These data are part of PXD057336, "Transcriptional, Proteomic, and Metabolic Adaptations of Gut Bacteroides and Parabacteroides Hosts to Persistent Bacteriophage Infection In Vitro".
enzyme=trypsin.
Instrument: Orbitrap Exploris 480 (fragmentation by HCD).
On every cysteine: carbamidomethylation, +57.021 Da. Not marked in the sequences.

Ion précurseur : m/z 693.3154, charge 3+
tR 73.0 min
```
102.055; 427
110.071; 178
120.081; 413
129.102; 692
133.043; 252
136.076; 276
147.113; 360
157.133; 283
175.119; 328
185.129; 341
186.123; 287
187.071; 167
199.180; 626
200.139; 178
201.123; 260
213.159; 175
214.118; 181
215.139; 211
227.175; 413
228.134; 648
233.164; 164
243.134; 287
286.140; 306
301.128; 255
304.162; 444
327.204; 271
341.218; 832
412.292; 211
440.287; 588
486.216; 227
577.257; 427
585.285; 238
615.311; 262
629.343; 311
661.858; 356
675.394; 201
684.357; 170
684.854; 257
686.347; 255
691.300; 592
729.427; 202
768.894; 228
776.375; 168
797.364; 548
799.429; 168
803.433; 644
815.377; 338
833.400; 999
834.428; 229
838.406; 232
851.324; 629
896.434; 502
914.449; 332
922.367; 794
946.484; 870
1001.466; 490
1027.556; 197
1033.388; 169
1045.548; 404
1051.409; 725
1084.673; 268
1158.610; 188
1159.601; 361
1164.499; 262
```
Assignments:
m/z 102.06: immonium E
m/z 129.10: a2
m/z 133.04: immonium C(cam)
m/z 175.12: y1
m/z 286.14: b3
m/z 304.16: y2
m/z 486.22: b5
m/z 577.26: y5
m/z 585.29: b6
m/z 691.30: y6
m/z 797.36: b8-H2O
m/z 815.38: b8
m/z 851.32: y7
m/z 896.43: b9-H2O
m/z 914.45: b9
m/z 922.37: y8
m/z 1051.41: y9
m/z 1164.50: y10
Match: VGEEAVETVIEACNGTDER
Reliability: 99%
Other candidates: none
Modifications: only the fixed ones
Molecular formula: C83H136N24O36S
Calculated mass: 2076.9270 Da
Protein match: Histidine biosynthesis bifunctional protein HisIE (hisI, A0AB37MFY2)
Position in protein: 142-160
Protein's organism: Bacteroides intestinalis
Neutral mass: 2076.924 Da
Likely interfering peptide: ILNVLGSDNKLAE (2+, m/z 693.39): b2 227.18, b3 341.22, b4 440.29, y7 776.38, y8 833.40, y9 946.48, y10 1045.55, y11 1159.60